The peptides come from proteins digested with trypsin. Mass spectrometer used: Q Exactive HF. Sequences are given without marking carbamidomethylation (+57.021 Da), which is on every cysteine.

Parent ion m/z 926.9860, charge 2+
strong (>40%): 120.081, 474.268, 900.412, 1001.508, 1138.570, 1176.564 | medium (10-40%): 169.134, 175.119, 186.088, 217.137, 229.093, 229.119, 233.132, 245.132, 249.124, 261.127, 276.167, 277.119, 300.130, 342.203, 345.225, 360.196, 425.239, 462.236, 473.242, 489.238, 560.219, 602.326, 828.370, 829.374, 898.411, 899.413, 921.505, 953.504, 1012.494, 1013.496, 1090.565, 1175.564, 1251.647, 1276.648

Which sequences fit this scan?
M(ox)IVELIHPIAMDEGLR (99%)

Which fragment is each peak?
y1 175.119
y3 345.225
y4 474.268
y9 1001.508
y10 1138.570
y11 1251.647
b2 261.127
b3 360.196
b4 489.238
b5 602.326
b4-CH4SO 425.239
a2 233.132
internal IVE 342.203